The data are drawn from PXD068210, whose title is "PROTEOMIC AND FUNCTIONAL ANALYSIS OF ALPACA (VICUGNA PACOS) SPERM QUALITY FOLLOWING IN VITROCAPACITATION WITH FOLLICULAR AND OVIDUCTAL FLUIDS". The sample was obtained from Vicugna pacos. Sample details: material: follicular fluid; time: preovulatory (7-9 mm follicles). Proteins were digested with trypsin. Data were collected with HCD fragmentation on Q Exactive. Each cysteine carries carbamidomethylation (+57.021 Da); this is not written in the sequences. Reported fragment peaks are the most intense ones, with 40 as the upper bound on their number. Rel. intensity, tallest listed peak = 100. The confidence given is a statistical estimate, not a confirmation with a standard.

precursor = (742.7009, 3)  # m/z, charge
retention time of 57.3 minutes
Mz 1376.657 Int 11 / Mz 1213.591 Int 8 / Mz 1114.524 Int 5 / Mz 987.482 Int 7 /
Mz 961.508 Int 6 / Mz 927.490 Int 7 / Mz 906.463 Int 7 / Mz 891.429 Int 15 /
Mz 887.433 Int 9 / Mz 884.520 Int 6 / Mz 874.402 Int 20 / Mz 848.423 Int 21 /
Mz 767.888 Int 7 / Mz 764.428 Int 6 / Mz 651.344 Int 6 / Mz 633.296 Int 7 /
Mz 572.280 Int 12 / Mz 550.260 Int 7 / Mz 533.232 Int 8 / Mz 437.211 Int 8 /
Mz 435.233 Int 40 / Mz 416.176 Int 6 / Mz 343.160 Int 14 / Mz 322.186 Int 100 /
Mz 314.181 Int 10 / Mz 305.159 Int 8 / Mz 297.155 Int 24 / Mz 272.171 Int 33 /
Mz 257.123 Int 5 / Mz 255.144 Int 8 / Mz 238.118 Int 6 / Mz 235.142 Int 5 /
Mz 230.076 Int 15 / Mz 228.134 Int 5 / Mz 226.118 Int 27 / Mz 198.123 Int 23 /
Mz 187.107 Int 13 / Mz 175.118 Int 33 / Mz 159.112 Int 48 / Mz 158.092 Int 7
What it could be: {"SVNDLYVQQQFPVRDDFR": "90%"}
PTMs: none
Calculated monoisotopic mass: 2225.0865 Da
Bonds covered: 6 of 17
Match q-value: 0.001
From protein: Heparin cofactor 2 (SERPIND1, A0A6J0B1D2)
Taxon: Vicugna pacos
Observed mass: 2225.081 Da
Order not shown by the fragments: S1-V2, N3-D4, L5-Y6, V7-D15
Annotated peaks: 322.186 (y2), 159.112 (a2), 175.118 (y1), 343.160 (int NDL), 187.107 (b2), 887.433 (y7-NH3), 437.211 (y3), 305.159 (y2-NH3), 158.092 (y1-NH3), 767.888 (y12^2), 416.176 (b4)